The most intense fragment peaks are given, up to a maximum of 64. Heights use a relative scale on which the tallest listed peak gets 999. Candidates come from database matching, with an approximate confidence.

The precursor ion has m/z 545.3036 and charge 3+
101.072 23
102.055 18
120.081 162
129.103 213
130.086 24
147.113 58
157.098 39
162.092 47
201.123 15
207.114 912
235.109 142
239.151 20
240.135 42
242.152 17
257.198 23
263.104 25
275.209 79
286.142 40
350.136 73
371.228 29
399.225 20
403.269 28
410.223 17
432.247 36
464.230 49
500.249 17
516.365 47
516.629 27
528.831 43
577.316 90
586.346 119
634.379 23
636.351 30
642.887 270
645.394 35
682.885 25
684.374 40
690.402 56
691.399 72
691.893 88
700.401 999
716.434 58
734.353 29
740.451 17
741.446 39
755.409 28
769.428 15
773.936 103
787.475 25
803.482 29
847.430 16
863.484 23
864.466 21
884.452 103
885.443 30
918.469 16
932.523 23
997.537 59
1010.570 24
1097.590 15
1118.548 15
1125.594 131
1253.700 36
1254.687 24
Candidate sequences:
#1 SFDLDK(fo)LAAELQKK (80%)
Measured neutral mass: 1632.889 Da
Explained peaks:
- y(1), 147.113
- y(2), 275.209
- y(3), 403.269
- y(4), 516.365
- y(5), 645.394
- y(6), 716.434
- y(7), 787.475
- y(9)++, 528.831
- y(10)++, 586.346
- y(11)++, 642.887
- y(12)++, 700.401
- y(13)++, 773.936
- b(2), 235.109
- b(3), 350.136
- b(6), 734.353
- b(7), 847.430
- b(8), 918.469
- b(10), 1118.548
- y(1)-H2O, 129.103
- y(1)-NH3, 130.086
- y(2)-H2O, 257.198
- y(11)-NH3++, 634.379
- y(12)-H2O++, 691.399
- y(12)-NH3++, 691.893
- a(2), 207.114
- int. LQ, 242.152
- int. FD, 263.104
- imm(Q), 101.072
- imm(E), 102.055
- imm(F), 120.081

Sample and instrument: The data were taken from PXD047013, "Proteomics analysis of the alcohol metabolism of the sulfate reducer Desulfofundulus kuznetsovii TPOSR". Source organism: Desulfofundulus sp. TPOSR. Conditions of this sample: strain: TPOSR (DSM 110707); genome: GCF_011393055.1; material: cells; treatment: lactate (20 mM) as electron donor; time: mid-exponential phase. The peptides result from digestion with trypsin. Run on Orbitrap Exploris 480, fragmented with HCD.